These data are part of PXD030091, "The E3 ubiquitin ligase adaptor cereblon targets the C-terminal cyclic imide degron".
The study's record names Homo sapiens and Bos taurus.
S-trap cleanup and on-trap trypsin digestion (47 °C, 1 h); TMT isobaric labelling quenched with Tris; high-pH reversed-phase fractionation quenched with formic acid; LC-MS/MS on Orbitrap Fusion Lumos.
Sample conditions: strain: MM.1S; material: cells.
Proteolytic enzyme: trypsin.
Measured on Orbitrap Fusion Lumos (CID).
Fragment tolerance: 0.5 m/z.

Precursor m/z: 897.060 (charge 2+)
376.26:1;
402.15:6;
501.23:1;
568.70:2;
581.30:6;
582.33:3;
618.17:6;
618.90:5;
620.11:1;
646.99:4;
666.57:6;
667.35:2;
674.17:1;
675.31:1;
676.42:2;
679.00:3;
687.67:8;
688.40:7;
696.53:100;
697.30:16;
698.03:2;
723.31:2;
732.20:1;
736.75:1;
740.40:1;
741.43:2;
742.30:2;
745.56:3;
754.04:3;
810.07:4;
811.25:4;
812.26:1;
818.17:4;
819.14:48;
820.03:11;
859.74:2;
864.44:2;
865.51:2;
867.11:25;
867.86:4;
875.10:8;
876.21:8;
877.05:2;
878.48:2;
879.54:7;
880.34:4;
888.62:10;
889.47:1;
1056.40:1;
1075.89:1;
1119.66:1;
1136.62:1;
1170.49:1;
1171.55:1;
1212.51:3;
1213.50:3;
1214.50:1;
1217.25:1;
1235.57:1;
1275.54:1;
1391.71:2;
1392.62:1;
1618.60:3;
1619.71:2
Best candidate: [+229.1629]-GDVPTK[+229.1629]RPPVLR
How sure: 98%
PTMs: a TMT 6/10/11-plex tag on the N-terminus and a TMT 6/10/11-plex tag on K6; Monoisotopic mass: 1792.1089 Da; Intensity explained: 35%; Bond coverage: 4 of 11; Measured neutral mass: 1792.105 Da; Order taken from the database: V3-R7, P8-L11
Annotation:
b(2) 402.15
y(5) 581.30
y(10)-H2O 2+ 687.67
y(10) 2+ 696.53
y(11) 2+ 754.04
b(11) 2+ 810.07
y(10) 1391.71
y(10) isotope 1392.62